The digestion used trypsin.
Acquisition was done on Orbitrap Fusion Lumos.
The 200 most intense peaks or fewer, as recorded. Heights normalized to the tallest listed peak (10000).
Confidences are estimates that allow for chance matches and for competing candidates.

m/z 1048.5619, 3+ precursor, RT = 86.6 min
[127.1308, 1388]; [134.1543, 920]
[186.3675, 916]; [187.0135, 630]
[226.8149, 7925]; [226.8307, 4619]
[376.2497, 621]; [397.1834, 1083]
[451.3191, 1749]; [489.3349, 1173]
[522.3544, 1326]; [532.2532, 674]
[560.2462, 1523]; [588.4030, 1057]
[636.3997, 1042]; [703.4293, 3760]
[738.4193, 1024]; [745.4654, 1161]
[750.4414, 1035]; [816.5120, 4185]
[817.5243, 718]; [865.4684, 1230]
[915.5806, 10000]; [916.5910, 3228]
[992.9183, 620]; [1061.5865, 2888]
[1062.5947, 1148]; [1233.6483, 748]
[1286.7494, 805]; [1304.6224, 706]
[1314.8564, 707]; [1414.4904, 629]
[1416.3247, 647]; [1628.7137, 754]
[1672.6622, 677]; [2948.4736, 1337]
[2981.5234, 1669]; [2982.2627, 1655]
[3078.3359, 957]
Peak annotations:
451.32	y1
522.35	y2
636.40	y3
750.44	y4
865.47	y5
1061.59	y7
376.25	b1
489.33	b2
588.40	b3
703.43	b4
816.51	b5
915.58	b6
397.18	int PQGN
560.25	int PQGNY
127.13	reporter
134.15	reporter
916.59	b6 isotope
1062.59	y7 isotope
Peptide call: (+304.21)-ALVDIVPQGNYFLM(+15.99)GGSPVDNNAK(+304.21) (near certain)
Modifications: a TMTpro tag on the N-terminus, oxidation on M14 and a TMTpro tag on K24; Mass error: +0.7 ppm; Share of listed intensity explained: 57%; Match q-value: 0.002; Observed mass: 3142.664 Da; Order taken from the database: P7-S17, P18-V19